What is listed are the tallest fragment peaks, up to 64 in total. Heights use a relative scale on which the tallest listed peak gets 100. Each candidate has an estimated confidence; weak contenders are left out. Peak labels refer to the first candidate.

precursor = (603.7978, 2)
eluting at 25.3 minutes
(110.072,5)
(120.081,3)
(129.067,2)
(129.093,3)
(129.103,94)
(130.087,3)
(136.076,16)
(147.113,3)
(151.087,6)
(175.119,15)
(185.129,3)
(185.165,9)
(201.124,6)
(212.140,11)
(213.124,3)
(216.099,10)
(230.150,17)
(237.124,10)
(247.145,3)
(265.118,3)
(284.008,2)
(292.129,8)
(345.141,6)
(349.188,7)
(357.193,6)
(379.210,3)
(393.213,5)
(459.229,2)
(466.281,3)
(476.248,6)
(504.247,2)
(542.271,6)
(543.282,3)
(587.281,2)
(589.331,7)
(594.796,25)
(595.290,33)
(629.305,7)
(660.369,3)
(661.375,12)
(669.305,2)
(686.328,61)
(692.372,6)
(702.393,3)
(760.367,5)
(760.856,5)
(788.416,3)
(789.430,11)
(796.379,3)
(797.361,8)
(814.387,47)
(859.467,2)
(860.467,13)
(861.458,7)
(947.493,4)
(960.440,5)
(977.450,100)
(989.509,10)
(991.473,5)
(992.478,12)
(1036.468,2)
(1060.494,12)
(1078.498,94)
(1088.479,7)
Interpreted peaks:
y1 +R 175.119
y3 +GF 379.210
y4 +Y 542.271
y5 +S 629.305
y6 +G 686.328
y7 +Q 814.387
y8 +Y 977.450
y9 +T 1078.498
b2 +KT 230.150
b3 +Y 393.213
y6-NH3 669.305
y7-H2O 796.379
y7-NH3 797.361
y9-H2O 1060.494
b2-H2O 212.140
b2-NH3 213.124
b4-NH3 504.247
precursor-H2O^2 594.796
precursor-NH3^2 595.290
int. TY-CO 237.124
int. TY 265.118
int. YQ 292.129
F immonium 120.081
Y immonium 136.076
Peptide: KTYQGSYGFR
Certainty: 99%
Mods: none | Chemical formula: C55H79N15O16 | Calculated mass: 1205.5829 Da | Error: -1.6 ppm | Explained intensity: 62% | Protein: Cellular tumor antigen p53 (TP53, P04637) | Position in protein: 101-110 | Neutral mass: 1205.581 Da

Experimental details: The analysed material came from Homo sapiens. Fragmentation was carried out by HCD.